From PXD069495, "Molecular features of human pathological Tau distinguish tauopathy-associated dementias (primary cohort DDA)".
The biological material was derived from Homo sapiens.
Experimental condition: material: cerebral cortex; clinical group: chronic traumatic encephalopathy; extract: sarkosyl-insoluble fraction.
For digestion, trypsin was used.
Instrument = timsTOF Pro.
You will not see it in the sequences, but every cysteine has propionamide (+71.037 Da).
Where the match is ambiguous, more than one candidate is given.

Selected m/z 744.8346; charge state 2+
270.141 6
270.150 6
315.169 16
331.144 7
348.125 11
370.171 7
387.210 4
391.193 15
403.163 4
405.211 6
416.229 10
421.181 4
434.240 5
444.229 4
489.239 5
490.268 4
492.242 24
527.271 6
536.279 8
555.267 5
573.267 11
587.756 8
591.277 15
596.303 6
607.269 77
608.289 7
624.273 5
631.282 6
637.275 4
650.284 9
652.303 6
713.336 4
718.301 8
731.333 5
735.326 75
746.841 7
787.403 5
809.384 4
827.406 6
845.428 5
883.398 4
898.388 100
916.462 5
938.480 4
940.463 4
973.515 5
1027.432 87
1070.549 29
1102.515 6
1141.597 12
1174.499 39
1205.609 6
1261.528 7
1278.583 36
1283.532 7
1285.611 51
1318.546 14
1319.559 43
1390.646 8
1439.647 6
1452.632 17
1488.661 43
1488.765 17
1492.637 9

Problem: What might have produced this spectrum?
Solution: GLGSFEYQDTTDR
Conf.: high

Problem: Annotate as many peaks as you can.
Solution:
mz,ion
315.169,b4
391.193,y3
405.211,internal LGSF
444.229,b5-H2O
492.242,y4
573.267,b6-H2O
587.756,y9^2
591.277,b6
607.269,y5
718.301,y6-NH3
735.326,y6
898.388,y7
1027.432,y8
1174.499,y9
1261.528,y10
1318.546,y11
1488.661,parent

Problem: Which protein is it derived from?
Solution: Protein bassoon (BSN, Q9UPA5), residues 1223 to 1235.